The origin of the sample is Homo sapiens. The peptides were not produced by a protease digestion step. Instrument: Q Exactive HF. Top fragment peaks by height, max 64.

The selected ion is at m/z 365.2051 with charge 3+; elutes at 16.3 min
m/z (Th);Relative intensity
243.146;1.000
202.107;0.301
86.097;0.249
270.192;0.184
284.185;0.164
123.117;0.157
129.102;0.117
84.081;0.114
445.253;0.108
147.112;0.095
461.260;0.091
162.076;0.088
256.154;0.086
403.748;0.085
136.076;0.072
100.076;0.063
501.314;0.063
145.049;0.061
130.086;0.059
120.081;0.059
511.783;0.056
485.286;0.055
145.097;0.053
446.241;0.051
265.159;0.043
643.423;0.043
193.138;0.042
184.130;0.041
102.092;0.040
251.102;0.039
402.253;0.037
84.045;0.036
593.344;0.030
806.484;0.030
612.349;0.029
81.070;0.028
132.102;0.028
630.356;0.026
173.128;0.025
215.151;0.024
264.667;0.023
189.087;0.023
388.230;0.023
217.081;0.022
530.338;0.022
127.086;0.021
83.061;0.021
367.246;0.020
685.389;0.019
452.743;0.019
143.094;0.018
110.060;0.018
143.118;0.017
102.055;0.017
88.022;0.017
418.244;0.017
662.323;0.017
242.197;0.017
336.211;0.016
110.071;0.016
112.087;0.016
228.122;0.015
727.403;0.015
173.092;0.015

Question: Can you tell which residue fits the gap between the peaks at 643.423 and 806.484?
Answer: It works out to 163.061, which fits tyrosine (Y) (residue mass 163.063).

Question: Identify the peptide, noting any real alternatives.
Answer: ATDYLRNLK, probability 0.99

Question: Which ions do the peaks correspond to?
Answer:
147.112 → y1
530.338 → y4
643.423 → y5
806.484 → y6
403.748 → y6²⁺
461.260 → y7²⁺
511.783 → y8²⁺
173.092 → b2
129.102 → y1-H2O
130.086 → y1-NH3
452.743 → y7-NH3²⁺
145.097 → a2
84.081 → imm. K-NH3
86.097 → imm. L/I
112.087 → imm. R-NH3
136.076 → imm. Y

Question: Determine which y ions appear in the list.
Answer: y1, y4, y5, y6, y7 and y8.